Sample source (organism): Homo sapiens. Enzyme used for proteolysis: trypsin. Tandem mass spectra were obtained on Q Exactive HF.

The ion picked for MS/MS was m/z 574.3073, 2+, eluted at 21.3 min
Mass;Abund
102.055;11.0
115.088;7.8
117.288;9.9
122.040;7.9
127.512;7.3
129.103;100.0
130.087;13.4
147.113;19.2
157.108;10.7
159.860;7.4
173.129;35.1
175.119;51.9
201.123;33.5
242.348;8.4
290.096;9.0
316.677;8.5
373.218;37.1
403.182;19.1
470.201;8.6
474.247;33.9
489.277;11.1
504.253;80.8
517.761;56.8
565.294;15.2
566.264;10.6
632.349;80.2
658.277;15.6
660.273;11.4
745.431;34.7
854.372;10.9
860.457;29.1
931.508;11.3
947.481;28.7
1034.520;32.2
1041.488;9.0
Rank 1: ISSDIKSQNR
Confidence in the match: secure, 99%
Monoisotopic mass: 1146.5993 Da
Precursor error: +0.7 ppm
Intensity explained: 66%
Protein's organism: Homo sapiens
Observed mass: 1146.600 Da
Order taken from the database: S7-N9
Peak identities: y4 504.25, y5 632.35, y9++ 517.76, y1 175.12, y6++ 373.22, a2 173.13, y6 745.43, y8++ 474.25, b2 201.12, y9 1034.52, y7 860.46, y8 947.48, b4 403.18, y1-H2O 157.11, internal SSD 290.10, y5++ 316.68